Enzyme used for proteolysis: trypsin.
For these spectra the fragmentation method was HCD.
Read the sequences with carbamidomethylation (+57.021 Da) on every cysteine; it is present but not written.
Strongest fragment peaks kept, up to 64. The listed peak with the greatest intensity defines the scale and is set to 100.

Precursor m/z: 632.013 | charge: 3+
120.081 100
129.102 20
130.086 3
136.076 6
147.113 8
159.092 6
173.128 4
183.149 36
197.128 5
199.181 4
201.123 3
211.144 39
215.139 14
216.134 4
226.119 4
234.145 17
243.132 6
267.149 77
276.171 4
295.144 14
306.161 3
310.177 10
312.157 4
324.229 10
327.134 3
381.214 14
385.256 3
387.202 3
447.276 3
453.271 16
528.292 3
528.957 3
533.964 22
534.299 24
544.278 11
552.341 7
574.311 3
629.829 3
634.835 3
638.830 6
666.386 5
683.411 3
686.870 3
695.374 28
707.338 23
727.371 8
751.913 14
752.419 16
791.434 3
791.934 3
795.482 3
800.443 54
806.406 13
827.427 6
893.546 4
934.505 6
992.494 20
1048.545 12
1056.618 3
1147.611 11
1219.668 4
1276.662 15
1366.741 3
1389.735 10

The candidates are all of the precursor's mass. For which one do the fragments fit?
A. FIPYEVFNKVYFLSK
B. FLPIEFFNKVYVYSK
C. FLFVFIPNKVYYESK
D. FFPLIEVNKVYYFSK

Answer: D (FFPLIEVNKVYYFSK).

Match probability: 0.99
Fragment annotation: 147.113 (y1), 234.145 (y2), 381.214 (y3), 544.278 (y4), 707.338 (y5), 806.406 (y6), 934.505 (y7), 1048.545 (y8), 1147.611 (y9), 574.311 (y9++), 1276.662 (y10), 638.830 (y10++), 1389.735 (y11), 695.374 (y11++), 751.913 (y12++), 800.443 (y13++), 533.964 (y13+++), 295.144 (b2), 129.102 (y1-H2O), 130.086 (y1-NH3), 216.134 (y2-H2O), 629.829 (y10-H2O++), 686.870 (y11-NH3++), 791.434 (y13-H2O++), 791.934 (y13-NH3++), 267.149 (a2), 183.149 (internal PL-CO), 211.144 (internal PL), 215.139 (internal IE-CO), 243.132 (internal IE), 324.229 (internal PLI), 327.134 (internal YY), 453.271 (internal PLIE), 552.341 (internal PLIEV), 666.386 (internal PLIEVN), 120.081 (immonium F), 136.076 (immonium Y), 534.299 (y13+++ isotope), 752.419 (y12++ isotope)